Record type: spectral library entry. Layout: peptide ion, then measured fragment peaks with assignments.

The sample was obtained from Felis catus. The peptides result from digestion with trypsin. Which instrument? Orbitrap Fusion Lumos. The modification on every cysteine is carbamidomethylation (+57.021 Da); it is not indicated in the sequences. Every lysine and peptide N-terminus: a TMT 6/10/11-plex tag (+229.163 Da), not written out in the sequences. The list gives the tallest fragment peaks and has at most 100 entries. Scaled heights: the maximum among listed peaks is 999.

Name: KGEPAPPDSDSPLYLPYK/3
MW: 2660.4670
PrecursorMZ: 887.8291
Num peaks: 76
102.054 37 Imm-E
104.900 42
109.167 37
110.071 47
118.005 52
119.089 40
121.960 47
136.075 67 Imm-Y
141.637 51
175.119 85
178.239 129
183.149 53
185.101 59
191.906 67
223.107 141
230.169 451 intact tag
248.179 207
251.102 136
260.503 57
318.699 107 y3++
329.237 133
359.212 141
376.275 542 y1
386.260 74
387.247 119 b3++
435.777 70 b4++
442.321 170
457.296 159
471.293 240 b5++
496.272 148
519.819 75 b6++
567.307 121
570.380 91
625.862 162 b8++
634.073 74
636.389 999 y3
641.415 127
664.380 187
680.388 133
681.393 138
689.356 75
726.888 367 b10++
742.464 136
749.472 203 y4
756.411 97
761.398 141 b11-H2O++
763.450 132
770.403 429 b11++
773.491 188 b3
774.440 67
787.930 82
818.932 120 b12++
834.481 159
841.531 142
864.512 89
865.512 103
875.471 327 b13++
875.989 72
878.533 138
910.555 97
913.580 94 a5
933.550 130
940.600 127
941.578 425 b5
943.000 101
957.002 103 b14++
981.591 83
1011.642 83
1032.623 82
1212.981 88
1253.110 107
1259.372 75
1280.649 97
1281.649 230
1539.793 93 b11
1616.940 119
Probability correct: 99%

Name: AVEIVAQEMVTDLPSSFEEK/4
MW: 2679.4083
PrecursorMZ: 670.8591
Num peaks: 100
101.070 42 Imm-Q
102.055 47 Imm-E
104.052 41 Imm-M
120.080 237 Imm-F
157.097 45 internal PS-CO
167.081 63 internal PS-H2O
171.112 21 internal VA
183.076 24
183.112 22 internal VT-H2O
185.091 73 internal PS
195.075 26
200.102 179 internal AQ
201.122 50 internal VT
203.120 64 internal MV-CO
207.112 72 internal SF-CO
213.086 26
217.081 58 internal TD
230.113 24 internal QE-CO
230.169 140 intact tag
231.115 45 internal MV
233.094 21 internal EM-CO
235.107 28 internal SF
236.102 46
240.097 36 internal QE-H2O
241.081 67
244.157 25 y2-H2O++
249.123 38 internal FE-CO
254.113 106 internal PSS-H2O
258.108 177 internal QE
261.090 34 internal EM
272.123 37 internal PSS
277.118 41 internal FE
284.123 19
298.139 56 internal VTD-H2O
299.171 28 internal VAQ
301.206 55 b1
312.118 49
314.152 26 internal MVT-H2O
316.149 73 internal VTD
321.704 32
329.145 136 internal AQE
330.166 33 internal TDL
332.163 20 internal MVT
371.238 188
372.121 28
376.275 449 y1
389.148 23 internal QEM
391.196 24
400.275 92 b2
401.180 21
406.756 174
425.185 24
428.214 19 internal VAQE
443.195 21
447.190 44 internal MVTD
470.786 51
472.766 28
473.326 32
487.306 48 y2-H2O
501.323 49 a3
504.315 22
505.317 607 y2
517.772 22 y7-H2O++
526.775 124 y7++
529.317 527 b3
535.307 278
540.210 19
548.234 31 internal PSSFE
560.269 23
576.234 22
600.827 24
614.406 79 a4
616.348 87 y3-H2O
634.359 514 y3
641.400 29
642.400 999 b4
713.474 36 a5
741.468 800 b5
774.417 36
781.427 176 y4
812.505 401 b6
829.532 19
850.450 29 y5-H2O
868.458 141 y5
937.483 21 y6-H2O
940.562 128 b7
944.521 52
955.490 174 y6
965.473 31
1017.521 25
1034.533 75 y7-H2O
1052.543 395 y7
1057.600 20
1069.605 154 b8
1165.628 23 y8
1200.645 33 b9
1201.650 38 b9 M+1
1281.657 27
1300.719 25
1516.791 19
Probability correct: 99%

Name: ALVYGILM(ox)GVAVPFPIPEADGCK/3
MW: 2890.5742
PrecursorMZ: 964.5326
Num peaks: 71
102.055 56 Imm-E
107.713 52
120.080 194 Imm-F
121.379 56
121.431 72
122.900 58
136.076 178 Imm-Y
142.526 62
147.781 77
152.106 68
159.164 69
160.603 87
178.241 161
180.102 78
180.651 81
183.149 114
197.128 124 internal VP
201.123 74
205.064 108 internal M(ox)G
230.170 318 intact tag
237.542 73
245.128 269 internal PF
247.675 75
261.125 73 internal LM(ox)
270.660 75
276.138 88
300.525 89
304.133 145 internal M(ox)GV
318.147 256 internal LM(ox)G
342.180 110 internal PFP
373.975 80
376.276 365 y1
414.291 98 b2
420.997 100
423.768 132
480.310 245
503.248 350 y7++
504.334 226
513.359 171 b3
540.285 330
553.828 114
593.326 416 y3
597.328 88
603.403 157
676.422 172 b4
708.356 140 y4
720.374 390
733.444 460 b5
746.341 92
750.474 107
779.384 172 y5
818.531 100 a6
846.526 820 b6
850.447 192
851.519 96
879.437 123
883.438 352
886.511 95
919.485 115
959.611 400 b7
996.525 98
1005.484 999 y7
1050.541 95
1053.568 154
1079.556 244
1089.550 91
1111.355 128
1124.624 105
1178.634 109
1215.625 232 y9
1459.737 359 y11
Probability correct: 99%